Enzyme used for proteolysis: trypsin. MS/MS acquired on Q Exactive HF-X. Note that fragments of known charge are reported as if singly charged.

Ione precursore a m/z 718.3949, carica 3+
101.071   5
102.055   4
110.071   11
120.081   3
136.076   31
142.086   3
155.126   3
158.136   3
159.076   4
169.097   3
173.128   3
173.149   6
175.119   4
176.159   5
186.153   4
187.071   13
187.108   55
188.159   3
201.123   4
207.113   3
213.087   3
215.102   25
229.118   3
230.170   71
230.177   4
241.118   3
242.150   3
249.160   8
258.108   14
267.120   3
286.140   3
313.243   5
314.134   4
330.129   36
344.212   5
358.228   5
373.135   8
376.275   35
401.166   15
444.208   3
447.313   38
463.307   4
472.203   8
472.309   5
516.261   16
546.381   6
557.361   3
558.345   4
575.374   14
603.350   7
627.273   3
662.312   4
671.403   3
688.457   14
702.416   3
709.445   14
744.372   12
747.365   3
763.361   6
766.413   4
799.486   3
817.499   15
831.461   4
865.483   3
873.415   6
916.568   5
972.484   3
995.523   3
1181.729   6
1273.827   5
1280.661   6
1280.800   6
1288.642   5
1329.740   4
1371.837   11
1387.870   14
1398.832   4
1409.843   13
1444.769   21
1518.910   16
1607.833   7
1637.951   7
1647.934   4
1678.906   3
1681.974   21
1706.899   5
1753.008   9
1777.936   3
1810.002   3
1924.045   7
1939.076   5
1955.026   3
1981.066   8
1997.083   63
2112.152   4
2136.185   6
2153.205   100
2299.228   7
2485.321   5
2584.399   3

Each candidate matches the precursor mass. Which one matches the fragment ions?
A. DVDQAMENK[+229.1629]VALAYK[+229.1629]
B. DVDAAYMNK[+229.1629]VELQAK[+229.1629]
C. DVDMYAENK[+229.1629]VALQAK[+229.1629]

Best fit: B

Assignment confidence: 0.99
Assigned peaks: Q immonium at 101.071, E immonium at 102.055, Y immonium at 136.076, a2 at 187.108, b2 at 215.102, whole tag at 230.170, int DAA at 258.108, int VDA at 286.140, b3 at 330.129, y1 at 376.275, b4 at 401.166, a5 at 444.208, y2 at 447.313, b5 at 472.203, y3-H2O at 557.361, y3-NH3 at 558.345, y3 at 575.374, int MNK[+229.1629] at 603.350, y4 at 688.457, int MNK[+229.1629]V at 702.416, int YMNK[+229.1629] at 766.413, y5-H2O at 799.486, y5 at 817.499, y6 at 916.568, y7 at 1273.827, y8 at 1387.870, y9 at 1518.910, y10 at 1681.974, y11 at 1753.008, y13 at 1939.076